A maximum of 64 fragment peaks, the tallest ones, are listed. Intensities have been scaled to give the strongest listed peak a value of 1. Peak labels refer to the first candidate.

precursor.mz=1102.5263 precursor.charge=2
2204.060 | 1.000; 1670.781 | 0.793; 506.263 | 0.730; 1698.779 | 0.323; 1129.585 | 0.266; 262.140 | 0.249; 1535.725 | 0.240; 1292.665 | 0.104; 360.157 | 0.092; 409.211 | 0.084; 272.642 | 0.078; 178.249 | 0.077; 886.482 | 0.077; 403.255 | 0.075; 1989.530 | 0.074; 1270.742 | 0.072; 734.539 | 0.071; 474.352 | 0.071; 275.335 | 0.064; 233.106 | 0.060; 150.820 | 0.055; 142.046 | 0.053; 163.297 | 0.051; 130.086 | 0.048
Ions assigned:
ion	m/z
prec	2204.060
y4	506.263
b13	1698.779
b9	1129.585
y2	262.140
b12	1535.725
b10	1292.665
internal PFD	360.157
y3	409.211
b7	886.482
y1-NH3	130.086
Hits:
1. TVRPVFWQDYENYPFDK, 90%
Modifications: none
Formula: C105H142N24O29
Theoretical neutral mass: 2203.0375 Da
Mass error: +0.3 ppm
Share of listed intensity explained: 67%
Backbone bonds with an ion: 7 of 16
Organism: Trichoplusia ni
Measured neutral mass: 2203.038 Da

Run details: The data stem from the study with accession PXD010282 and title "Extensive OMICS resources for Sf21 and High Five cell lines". Organisms in this study: Spodoptera frugiperda and Trichoplusia ni. Experimental condition: strain: High Five; material: cells; extract: tryptic peptides, high pH reversed-phase prefractionated; method: MaxQuant Andromeda peak list, HCD FTMS. Protease for the digest: trypsin. Where isotope peaks gave a fragment's charge, it was converted to its singly charged m/z.